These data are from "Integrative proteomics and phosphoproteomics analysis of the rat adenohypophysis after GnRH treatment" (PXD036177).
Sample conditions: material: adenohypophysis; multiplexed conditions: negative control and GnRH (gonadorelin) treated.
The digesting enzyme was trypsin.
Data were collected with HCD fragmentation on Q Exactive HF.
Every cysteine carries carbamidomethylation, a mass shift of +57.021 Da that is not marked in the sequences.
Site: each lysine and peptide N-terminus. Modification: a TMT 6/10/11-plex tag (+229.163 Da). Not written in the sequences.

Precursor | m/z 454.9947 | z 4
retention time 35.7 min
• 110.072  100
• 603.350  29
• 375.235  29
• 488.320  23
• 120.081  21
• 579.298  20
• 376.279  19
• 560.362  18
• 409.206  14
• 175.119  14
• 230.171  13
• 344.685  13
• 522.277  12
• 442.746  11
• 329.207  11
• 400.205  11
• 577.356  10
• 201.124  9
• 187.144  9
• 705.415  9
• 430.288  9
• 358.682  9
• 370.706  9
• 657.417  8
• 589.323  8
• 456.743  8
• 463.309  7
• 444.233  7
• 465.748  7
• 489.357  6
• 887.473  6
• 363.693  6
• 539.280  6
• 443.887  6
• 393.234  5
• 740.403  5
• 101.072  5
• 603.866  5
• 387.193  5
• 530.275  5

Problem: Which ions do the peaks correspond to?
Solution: immonium H 110.072, immonium F 120.081, y1 175.119, IS internal 201.124, cleaved tag 230.171, b4++ 358.682, y6++ 370.706, y3 375.235, b1 393.234, b5++ 409.206, b9+++ 443.887, b6-H2O++ 456.743, b6++ 465.748, y4 488.320, b2 522.277, b7-H2O++ 530.275, b7++ 539.280, b3 579.298, y5 603.350, y6 740.403, y7 887.473

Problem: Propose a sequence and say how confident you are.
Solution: YEGHTIFHDISLR (0.99)